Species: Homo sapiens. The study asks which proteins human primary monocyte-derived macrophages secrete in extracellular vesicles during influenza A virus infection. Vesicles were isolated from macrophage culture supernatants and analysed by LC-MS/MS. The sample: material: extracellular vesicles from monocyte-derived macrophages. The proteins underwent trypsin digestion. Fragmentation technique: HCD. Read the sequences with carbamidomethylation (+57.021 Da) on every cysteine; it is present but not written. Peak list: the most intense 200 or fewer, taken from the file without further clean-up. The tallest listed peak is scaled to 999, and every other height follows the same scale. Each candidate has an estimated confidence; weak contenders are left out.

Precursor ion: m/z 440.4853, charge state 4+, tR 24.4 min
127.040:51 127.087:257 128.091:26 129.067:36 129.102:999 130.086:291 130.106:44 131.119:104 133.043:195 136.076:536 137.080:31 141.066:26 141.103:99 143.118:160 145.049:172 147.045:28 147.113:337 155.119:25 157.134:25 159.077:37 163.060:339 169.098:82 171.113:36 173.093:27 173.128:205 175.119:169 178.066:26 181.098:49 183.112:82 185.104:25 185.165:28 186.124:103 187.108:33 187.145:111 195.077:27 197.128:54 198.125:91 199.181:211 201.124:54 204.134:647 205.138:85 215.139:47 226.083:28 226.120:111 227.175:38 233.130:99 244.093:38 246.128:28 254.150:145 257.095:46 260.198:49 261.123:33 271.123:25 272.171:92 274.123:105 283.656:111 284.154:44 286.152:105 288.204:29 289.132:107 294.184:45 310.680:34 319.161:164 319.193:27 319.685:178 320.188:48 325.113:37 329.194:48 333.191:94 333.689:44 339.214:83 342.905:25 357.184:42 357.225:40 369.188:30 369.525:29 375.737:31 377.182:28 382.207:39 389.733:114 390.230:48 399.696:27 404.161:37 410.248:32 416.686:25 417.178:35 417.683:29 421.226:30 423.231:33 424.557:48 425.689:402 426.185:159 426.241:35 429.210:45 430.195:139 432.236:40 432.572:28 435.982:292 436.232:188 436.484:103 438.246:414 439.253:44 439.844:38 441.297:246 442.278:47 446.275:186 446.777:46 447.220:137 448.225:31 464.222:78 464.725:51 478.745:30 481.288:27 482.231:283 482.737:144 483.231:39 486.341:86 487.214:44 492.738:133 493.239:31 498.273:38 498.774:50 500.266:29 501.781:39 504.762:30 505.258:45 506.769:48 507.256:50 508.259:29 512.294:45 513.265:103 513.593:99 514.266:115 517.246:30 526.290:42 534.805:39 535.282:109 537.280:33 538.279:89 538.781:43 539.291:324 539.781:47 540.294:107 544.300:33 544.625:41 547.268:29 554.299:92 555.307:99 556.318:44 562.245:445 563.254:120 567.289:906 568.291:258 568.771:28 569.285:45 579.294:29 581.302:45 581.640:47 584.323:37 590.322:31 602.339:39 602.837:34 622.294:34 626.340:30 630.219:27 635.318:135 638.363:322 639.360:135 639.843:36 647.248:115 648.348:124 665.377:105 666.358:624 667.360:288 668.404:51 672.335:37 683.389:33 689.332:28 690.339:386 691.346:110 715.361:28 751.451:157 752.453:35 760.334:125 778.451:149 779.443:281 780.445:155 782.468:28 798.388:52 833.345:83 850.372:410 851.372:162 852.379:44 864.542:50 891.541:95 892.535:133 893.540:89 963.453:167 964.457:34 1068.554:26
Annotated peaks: 147.11 y1, 204.13 y2, 319.16 y3, 447.22 y4, 562.25 y5, 690.34 y6, 850.37 y7, 425.69 y7 2+, 963.45 y8, 482.23 y8 2+, 683.39 b6, 538.28 b14 3+, 129.10 y1-H2O, 130.09 y1-NH3, 186.12 y2-H2O, 187.11 y2-NH3, 429.21 y4-H2O, 430.20 y4-NH3, 672.34 y6-H2O, 833.35 y7-NH3, 416.69 y7-H2O 2+, 417.18 y7-NH3 2+, 567.29 b5-NH3, 283.66 b5-H2O 2+, 665.38 b6-H2O, 666.36 b6-NH3, 333.19 b6-H2O 2+, 778.45 b7-H2O, 779.44 b7-NH3, 389.73 b7-H2O 2+, 891.54 b8-H2O, 446.28 b8-H2O 2+, 526.29 b9-H2O 2+, 648.35 b11-NH3 2+, 798.39 b14-NH3 2+, 435.98 parent-H2O 4+, 436.23 parent-NH3 4+, 143.12 int. GI-CO, 171.11 int. GI, 199.18 int. IL-CO, 227.18 int. IL, 244.09 int. DQ, 246.13 int. LC-CO, 274.12 int. LC, 286.15 int. RE, 289.13 int. CK, 404.16 int. CKD, 487.21 int. KDQD, 517.25 int. LCKD, 133.04 imm C(cam), 130.11 y1-H2O isotope, 205.14 y2 isotope, 417.68 y7-NH3 2+ isotope, 436.48 parent-NH3 4+ isotope, 446.78 b8-H2O 2+ isotope, 448.23 y4 isotope, 482.74 y8 2+ isotope, 563.25 y5 isotope, 568.29 b5-NH3 isotope, 667.36 b6-NH3 isotope, 691.35 y6 isotope, 780.45 b7-NH3 isotope, 851.37 y7 isotope, 852.38 y7 2nd isotope, 964.46 y8 isotope
Top hit: QGIREVILCKDQDGK
Confidence: high
Not ruled out: none found
PTMs: only the fixed ones | Formula: C73H127N23O25S | Mass error: +1.5 ppm | Intensity explained: 54% | Protein: Syntenin-1 (SDCBP, O00560) | Organism: Homo sapiens | Precursor neutral mass: 1757.912 Da | Order taken from the database: Q1-V6